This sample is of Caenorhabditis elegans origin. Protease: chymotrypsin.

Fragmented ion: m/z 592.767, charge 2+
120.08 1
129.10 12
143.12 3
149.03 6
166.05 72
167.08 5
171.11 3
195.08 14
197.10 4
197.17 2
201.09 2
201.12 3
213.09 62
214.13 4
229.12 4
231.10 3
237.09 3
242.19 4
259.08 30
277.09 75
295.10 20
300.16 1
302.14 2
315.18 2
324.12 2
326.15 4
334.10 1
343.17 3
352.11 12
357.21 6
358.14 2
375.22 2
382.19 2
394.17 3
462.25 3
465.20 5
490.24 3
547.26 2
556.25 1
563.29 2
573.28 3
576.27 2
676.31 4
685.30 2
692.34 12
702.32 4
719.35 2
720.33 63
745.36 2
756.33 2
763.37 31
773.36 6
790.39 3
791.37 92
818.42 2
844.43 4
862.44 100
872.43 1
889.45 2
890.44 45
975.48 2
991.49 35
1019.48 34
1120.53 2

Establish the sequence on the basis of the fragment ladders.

Precursor m/z = 592.767, charge = 2+, neutral mass = 1183.519 Da.

From the C-terminus, the y series, with water plus one proton (19.018) as its origin:
y1 166.05: +147.03 = M(+15.99)
y2 295.10: +129.05 = E
y3 394.17: +99.07 = V
y4 465.20: +71.03 = A
What is left from the last y ion to MH+: 719.33 = an unread stretch

b ladder from the N-terminus, baseline proton = 1.007:
b2 214.13: +213.12 = maybe G + R, or N + V; order not shown
b3 343.17: +129.04 = E
b4 490.24: +147.07 = F
b6 720.33: +230.09 = maybe E + T, or M + V; order not shown
b7 791.37: +71.04 = A
b8 890.44: +99.07 = V
b9 1019.48: +129.04 = E
From the last b ion up to MH+ less water: 147.04 = M(+15.99)

These singly charged ions give only part of the sequence: [gap 213.12]EF[gap 230.09]AVEM[Oxidation].

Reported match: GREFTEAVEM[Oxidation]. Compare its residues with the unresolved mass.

GR accounts for the 213.12 gap (calc. 213.123).
TE accounts for the 230.09 gap (calc. 230.090).
Its calculated mass is 1183.518 Da, and the precursor gives 1183.519.

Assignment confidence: almost certain
Fragment ions:
120.08 imm(F)
143.12 int(AV-CO)
166.05 y1+
171.11 int(AV)
197.10 b2-NH3+
201.09 int(EA)
201.12 int(VE-CO)
214.13 b2+
229.12 int(VE)
231.10 y2-CH4SO+
277.09 y2-H2O+
295.10 y2+
300.16 int(EAV)
302.14 int(TEA)
315.18 a3+
326.15 b3-NH3+
343.17 b3+
394.17 y3+
462.25 a4+
465.20 y4+
490.24 b4+
573.28 b5-H2O+
692.34 a6+
702.32 b6-H2O+
720.33 b6+
763.37 a7+
773.36 b7-H2O+
791.37 b7+
862.44 a8+
872.43 b8-H2O+
890.44 b8+
991.49 a9+
1019.48 b9+